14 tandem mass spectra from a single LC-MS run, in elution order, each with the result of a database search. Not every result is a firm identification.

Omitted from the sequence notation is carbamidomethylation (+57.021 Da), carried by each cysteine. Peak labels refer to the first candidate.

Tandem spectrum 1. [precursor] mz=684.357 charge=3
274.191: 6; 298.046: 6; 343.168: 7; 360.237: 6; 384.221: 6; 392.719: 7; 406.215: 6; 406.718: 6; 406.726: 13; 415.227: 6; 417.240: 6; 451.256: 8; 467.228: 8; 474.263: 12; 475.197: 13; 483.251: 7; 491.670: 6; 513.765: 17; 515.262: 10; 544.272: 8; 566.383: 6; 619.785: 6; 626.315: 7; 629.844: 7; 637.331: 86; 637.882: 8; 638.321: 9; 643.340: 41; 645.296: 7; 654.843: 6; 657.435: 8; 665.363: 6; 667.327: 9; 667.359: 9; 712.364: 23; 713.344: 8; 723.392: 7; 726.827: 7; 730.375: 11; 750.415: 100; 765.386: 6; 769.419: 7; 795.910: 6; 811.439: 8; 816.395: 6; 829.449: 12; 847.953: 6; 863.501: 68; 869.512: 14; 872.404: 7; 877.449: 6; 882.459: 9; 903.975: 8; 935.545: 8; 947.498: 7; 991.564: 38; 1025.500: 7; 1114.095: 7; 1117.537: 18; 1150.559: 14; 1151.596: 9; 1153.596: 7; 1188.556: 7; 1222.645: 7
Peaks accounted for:
274.191 → y2
474.263 → y4
544.272 → b5
626.315 → b6-NH3
637.331 → y5
643.340 → b6
712.364 → b7-H2O
713.344 → b7-NH3
730.375 → b7
750.415 → y6
811.439 → b8-H2O
829.449 → b8
863.501 → y7
882.459 → b9-H2O
991.564 → y9
1117.537 → b11
1151.596 → y10
1188.556 → b12
1222.645 → y11
Peptide call: TQSLNVSVACGAILYEAVR (prob. 0.99)

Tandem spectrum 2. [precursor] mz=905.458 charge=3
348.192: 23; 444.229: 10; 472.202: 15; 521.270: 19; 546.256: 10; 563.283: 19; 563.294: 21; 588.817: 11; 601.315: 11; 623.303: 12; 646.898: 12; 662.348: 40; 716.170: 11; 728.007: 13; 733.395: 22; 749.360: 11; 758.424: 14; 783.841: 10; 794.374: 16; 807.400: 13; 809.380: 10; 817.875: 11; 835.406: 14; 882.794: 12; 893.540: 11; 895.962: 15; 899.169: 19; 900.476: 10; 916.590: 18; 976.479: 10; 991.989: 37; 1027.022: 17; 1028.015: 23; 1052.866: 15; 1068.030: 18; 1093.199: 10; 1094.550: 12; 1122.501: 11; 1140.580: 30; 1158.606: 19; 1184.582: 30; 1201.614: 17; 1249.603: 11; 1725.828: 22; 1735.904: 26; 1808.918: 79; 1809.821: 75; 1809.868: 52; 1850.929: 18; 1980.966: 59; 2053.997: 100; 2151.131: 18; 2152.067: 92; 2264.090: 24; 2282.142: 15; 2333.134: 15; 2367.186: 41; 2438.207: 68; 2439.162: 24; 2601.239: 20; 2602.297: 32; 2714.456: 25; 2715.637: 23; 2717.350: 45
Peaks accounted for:
348.192 → b3
546.256 → b5-NH3
563.283 → b5
662.348 → b6
733.395 → b7
976.479 → y9-NH3
1027.022 → y19++
1068.030 → y20-NH3++
1140.580 → y21++
1735.904 → y16
1850.929 → y17
2152.067 → y20
2367.186 → y22
2438.207 → y23
2601.239 → y24
Peptide call: LYASQVAMDTTIEAVQIHGGYGYVK (prob. 0.90)

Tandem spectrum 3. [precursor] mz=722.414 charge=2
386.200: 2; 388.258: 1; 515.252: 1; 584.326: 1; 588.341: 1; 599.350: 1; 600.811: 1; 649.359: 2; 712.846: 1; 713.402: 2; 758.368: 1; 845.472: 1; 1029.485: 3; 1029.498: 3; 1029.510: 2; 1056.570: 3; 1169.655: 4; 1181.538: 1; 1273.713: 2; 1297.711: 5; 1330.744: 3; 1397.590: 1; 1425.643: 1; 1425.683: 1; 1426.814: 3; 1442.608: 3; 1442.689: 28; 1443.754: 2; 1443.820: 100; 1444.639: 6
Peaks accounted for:
388.258 → y3
588.341 → y5
599.350 → b6
649.359 → b13++
713.402 → p-H2O++
845.472 → y8
1056.570 → b11
1169.655 → b12
1273.713 → y12
1297.711 → b13
1330.744 → y13
1443.820 → p
Peptide call: LGKGDKSAVAEIQK (prob. 0.90)

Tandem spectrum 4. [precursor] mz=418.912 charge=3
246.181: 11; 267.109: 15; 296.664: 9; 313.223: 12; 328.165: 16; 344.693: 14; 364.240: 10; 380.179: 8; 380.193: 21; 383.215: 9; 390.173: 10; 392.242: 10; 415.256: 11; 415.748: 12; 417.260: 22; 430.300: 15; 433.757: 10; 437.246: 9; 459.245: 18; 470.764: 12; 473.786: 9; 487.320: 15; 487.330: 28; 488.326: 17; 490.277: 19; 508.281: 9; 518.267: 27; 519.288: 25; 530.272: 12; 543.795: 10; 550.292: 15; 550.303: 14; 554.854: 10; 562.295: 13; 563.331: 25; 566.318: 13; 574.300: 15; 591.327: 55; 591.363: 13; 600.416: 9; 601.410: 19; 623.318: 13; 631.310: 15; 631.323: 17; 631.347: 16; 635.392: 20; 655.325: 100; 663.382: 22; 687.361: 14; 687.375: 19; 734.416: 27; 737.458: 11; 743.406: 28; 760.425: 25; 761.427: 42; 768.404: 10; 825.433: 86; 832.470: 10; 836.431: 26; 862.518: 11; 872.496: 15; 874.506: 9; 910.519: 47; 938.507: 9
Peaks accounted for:
246.181 → y2
328.165 → b5++
380.193 → LEH internal
430.300 → y4
433.757 → y8++
487.320 → y5
518.267 → b4
591.327 → b5-CH4SO
600.416 → y6
655.325 → b5
737.458 → y7
761.427 → b7-CH4SO
768.404 → b6
825.433 → b7
910.519 → a8
938.507 → b8
Peptide call: M[+15.9949]KLEHIGIAVK (prob. 0.99)

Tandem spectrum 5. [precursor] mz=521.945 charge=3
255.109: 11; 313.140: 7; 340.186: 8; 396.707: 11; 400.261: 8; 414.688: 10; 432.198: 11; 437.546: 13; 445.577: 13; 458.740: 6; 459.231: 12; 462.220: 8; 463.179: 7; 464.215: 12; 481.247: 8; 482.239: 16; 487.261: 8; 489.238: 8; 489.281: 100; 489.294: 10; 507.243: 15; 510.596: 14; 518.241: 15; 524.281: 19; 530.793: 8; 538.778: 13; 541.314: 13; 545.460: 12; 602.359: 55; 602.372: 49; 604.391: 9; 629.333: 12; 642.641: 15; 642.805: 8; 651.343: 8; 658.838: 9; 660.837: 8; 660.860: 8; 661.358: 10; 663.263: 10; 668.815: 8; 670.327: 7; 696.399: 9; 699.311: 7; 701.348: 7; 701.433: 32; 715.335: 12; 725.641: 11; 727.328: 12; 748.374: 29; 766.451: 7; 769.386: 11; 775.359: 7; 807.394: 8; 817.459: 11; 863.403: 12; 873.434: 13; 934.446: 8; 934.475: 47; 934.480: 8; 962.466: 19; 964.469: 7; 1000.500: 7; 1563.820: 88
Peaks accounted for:
432.198 → b7++
487.261 → b4
489.281 → y4
602.359 → y5
660.860 → y11++
661.358 → y11++ M+1
701.433 → y6
748.374 → b6
863.403 → b7
934.475 → a8
962.466 → b8
1563.820 → p
Peptide call: SRDKFNDVILNSR (prob. 0.99)

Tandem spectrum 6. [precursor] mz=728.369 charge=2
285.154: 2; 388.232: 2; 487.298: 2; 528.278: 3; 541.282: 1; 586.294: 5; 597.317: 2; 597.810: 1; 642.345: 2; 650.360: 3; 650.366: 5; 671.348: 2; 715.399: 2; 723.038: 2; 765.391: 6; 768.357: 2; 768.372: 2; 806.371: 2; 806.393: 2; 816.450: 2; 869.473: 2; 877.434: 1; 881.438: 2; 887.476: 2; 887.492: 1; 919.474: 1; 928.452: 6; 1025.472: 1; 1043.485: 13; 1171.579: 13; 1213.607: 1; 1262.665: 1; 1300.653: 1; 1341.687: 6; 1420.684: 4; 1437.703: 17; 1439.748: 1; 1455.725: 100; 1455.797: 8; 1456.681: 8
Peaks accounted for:
285.154 → b3
388.232 → y4
487.298 → y5
528.278 → b5
586.294 → y10++
650.360 → y6
671.348 → y12++
765.391 → y7
806.371 → b7
928.452 → y8
1025.472 → y9-H2O
1043.485 → y9
1171.579 → y10
1341.687 → y12
1455.725 → p
Peptide call: NGLKDYDYVGVGR (prob. 0.99)

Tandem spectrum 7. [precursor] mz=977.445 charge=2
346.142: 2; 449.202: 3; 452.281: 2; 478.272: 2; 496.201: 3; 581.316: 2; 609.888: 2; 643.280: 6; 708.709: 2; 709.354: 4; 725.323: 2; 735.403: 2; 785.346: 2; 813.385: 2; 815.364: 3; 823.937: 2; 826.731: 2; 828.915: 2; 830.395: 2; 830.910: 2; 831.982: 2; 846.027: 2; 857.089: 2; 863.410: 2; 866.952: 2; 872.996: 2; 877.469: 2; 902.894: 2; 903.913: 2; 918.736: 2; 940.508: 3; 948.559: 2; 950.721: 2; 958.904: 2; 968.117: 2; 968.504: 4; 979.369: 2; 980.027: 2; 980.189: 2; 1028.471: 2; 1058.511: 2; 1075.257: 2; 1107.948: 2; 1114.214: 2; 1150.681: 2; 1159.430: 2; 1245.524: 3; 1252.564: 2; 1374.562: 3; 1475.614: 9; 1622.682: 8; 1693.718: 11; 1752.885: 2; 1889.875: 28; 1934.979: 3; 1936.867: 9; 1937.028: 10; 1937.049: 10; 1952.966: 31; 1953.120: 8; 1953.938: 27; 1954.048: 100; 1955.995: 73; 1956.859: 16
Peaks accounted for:
496.201 → y4
643.280 → y5
709.354 → b6
903.913 → y15++
1028.471 → y8
1245.524 → y10
1374.562 → y11
1475.614 → y12
1622.682 → y13
1693.718 → y14
Peptide call: FLAFTEGCKEQFDM[+15.9949]SK (prob. 0.90)

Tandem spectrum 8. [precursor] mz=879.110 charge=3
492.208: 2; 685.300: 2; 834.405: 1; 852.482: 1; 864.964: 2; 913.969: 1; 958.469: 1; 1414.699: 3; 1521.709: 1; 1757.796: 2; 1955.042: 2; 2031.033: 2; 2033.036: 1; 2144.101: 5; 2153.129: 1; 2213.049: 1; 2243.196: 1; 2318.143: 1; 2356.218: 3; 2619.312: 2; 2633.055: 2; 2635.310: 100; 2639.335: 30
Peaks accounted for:
492.208 → b4
852.482 → y8
1414.699 → y12
2031.033 → y18
2144.101 → y19
2213.049 → b20
2635.310 → p
Peptide call: DYNVLTSDKGKHYFDASTGLLYK (prob. 0.90)

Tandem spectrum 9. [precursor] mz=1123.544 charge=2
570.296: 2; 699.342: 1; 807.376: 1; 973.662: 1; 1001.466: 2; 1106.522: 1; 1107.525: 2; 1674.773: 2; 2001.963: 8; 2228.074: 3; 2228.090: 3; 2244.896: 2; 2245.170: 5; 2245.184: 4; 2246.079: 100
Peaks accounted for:
570.296 → y6
699.342 → y7
1001.466 → y18++
1674.773 → y15
2001.963 → y18
Peptide call: MLPVMEHFYTLQGEGAHTGK (prob. 0.60)

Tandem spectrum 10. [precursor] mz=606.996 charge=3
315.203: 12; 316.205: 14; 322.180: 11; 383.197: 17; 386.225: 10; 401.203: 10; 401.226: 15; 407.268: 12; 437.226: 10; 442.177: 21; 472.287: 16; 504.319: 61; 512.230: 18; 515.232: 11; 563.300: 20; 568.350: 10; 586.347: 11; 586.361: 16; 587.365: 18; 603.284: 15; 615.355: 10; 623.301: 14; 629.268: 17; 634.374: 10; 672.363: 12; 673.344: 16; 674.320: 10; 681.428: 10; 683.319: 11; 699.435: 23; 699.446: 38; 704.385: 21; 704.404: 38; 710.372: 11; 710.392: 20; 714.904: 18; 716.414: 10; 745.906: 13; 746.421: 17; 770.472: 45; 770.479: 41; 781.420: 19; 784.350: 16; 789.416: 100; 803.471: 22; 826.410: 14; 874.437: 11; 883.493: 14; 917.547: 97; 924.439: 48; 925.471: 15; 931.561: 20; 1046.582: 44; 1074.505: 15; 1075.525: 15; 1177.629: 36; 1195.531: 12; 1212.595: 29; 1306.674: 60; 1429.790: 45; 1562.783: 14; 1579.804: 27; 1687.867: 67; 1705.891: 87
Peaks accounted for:
383.197 → b4-NH3
401.203 → SAIE internal
407.268 → y3
504.319 → y4
615.355 → y5-H2O
704.404 → y6
710.372 → y12++
745.906 → y13++
789.416 → y14++
803.471 → y7
931.561 → y8
1046.582 → y9
1177.629 → y10
1306.674 → y11
1687.867 → y15-H2O
1705.891 → y15
Peptide call: LQSAIEMDKVAEPFIK (prob. 0.99)
Likely co-fragmented peptide: YMFAIVATPAK (2+), giving y3 315.203, y6 586.361, y7 699.446, y8 770.479, y9 917.547

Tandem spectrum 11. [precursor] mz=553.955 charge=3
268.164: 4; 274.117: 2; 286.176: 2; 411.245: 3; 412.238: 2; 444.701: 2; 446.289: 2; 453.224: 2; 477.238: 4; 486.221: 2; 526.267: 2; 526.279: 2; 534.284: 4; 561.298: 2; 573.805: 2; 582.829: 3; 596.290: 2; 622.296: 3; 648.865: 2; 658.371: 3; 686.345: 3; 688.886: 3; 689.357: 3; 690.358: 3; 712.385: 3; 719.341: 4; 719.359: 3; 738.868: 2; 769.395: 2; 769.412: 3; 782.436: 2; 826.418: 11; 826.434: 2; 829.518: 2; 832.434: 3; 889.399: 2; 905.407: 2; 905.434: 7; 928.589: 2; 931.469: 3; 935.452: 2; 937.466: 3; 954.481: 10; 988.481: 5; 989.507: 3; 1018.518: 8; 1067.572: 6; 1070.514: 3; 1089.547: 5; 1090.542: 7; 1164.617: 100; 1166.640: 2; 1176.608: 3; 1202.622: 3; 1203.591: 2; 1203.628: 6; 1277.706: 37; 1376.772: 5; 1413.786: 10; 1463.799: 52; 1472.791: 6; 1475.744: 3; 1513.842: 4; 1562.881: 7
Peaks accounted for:
411.245 → y3
526.267 → y4
686.345 → y11-NH3++
931.469 → y7
988.481 → y8
1089.547 → y9
1202.622 → y10
1475.744 → y12
Peptide call: LASWLTGYEIDVHR (prob. 0.90)

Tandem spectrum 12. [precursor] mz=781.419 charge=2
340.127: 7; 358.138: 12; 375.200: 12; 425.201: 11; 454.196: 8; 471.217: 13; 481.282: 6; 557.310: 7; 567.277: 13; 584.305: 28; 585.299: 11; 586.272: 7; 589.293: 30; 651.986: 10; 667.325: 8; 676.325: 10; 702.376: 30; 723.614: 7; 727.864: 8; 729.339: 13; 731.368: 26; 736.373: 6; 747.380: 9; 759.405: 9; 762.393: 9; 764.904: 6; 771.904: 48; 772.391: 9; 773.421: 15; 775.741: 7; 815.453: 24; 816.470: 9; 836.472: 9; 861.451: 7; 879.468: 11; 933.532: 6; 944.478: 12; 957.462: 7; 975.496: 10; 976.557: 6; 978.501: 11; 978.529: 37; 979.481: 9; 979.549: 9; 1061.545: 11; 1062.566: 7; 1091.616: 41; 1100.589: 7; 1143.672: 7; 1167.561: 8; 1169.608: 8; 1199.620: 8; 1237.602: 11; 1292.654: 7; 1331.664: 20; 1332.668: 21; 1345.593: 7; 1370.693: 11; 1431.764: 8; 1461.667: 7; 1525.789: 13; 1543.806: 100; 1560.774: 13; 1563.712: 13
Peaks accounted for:
340.127 → b3-H2O
358.138 → b3
375.200 → y3
454.196 → b4-NH3
471.217 → b4
567.277 → b5-NH3
584.305 → b5
589.293 → y5
702.376 → y6
747.380 → b6
815.453 → y7
978.529 → y8
1091.616 → y9
1169.608 → b10-H2O
Peptide call: QDNILYLIDVNNK (prob. 0.99)

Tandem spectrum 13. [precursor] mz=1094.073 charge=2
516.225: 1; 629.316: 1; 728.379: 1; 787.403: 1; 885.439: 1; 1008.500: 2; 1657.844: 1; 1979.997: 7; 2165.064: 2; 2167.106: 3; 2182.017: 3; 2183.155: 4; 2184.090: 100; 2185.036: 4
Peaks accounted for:
516.225 → b5
629.316 → b6
728.379 → b7
Peptide call: AESDIIVTSSNAETIIDALPK (prob. 0.60)

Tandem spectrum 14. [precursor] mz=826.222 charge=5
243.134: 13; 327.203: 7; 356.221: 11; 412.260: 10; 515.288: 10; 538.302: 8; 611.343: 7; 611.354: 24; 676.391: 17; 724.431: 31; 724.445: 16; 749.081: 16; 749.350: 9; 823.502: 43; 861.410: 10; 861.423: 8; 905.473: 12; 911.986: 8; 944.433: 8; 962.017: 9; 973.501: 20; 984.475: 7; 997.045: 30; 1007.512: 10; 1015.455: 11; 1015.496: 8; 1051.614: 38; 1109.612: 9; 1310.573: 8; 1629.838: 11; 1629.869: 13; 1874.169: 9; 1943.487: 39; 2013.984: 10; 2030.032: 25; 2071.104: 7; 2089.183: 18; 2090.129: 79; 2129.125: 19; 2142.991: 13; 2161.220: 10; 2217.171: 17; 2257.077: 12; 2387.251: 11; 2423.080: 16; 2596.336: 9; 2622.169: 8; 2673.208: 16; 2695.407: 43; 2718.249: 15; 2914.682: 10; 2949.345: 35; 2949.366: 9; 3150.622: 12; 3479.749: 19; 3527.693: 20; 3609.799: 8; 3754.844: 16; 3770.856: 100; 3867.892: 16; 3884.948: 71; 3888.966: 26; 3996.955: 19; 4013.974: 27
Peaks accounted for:
243.134 → b2
356.221 → b3
412.260 → y7++
611.354 → y5
676.391 → y13++
724.431 → y6
823.502 → y7
997.045 → y18++
1051.614 → y9
1629.838 → y15
3150.622 → y27
3479.749 → y30
3754.844 → y32-NH3
3867.892 → y33-NH3
3884.948 → y33
3996.955 → y34-NH3
4013.974 → y34
Peptide call: IEIYETNNHTYLFMDIHHIIYDGGSVDIVLHDLVK (prob. 0.90)

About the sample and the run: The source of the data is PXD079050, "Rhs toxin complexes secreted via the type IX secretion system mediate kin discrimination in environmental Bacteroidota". The sample was obtained from Chryseobacterium nematophagum. Recorded for this sample: material: culture supernatant (secreted proteins); time: overnight culture; extract: TCA precipitation. Protein digestion was performed with trypsin. The measurements were made on timsTOF HT.